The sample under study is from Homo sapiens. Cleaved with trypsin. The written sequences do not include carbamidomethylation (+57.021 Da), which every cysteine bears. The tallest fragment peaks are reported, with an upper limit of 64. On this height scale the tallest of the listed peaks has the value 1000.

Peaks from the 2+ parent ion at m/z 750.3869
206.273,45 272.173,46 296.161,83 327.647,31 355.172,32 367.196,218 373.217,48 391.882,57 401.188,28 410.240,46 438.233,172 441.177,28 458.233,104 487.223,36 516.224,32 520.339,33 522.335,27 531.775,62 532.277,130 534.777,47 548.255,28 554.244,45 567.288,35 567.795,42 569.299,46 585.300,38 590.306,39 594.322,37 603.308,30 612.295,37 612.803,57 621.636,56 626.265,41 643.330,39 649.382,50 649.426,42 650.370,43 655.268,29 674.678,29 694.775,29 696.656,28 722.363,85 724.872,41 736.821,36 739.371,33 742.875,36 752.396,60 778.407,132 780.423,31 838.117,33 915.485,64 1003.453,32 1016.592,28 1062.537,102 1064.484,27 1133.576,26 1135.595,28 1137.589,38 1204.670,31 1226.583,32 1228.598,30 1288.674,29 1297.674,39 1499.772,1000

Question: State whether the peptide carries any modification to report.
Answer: Yes, cyclisation to pyroglutamate on the N-terminus.

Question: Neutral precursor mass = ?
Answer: Applying (m/z − 1.00728) × 2 yields 1498.759 Da.

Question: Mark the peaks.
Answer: b3 296.161, b4 367.196, a5 410.240, b5 438.233, y7(2+) 458.233, y8(2+) 531.775, y9(2+) 567.288, b6 585.300, b7 722.363, y6 778.407, y7 915.485, y8 1062.537, y9 1133.576, b11 1226.583

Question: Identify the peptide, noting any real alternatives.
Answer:
#1 [-17.0265]-QLAAAFHEEFVVR 99%

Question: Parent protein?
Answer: RNA-binding protein FXR1 (FXR1, P51114), residues 214 to 226.

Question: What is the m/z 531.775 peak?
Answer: m/z 531.775 corresponds to y8(2+), i.e. the last 8 residues (FHEEFVVR), charge 2+.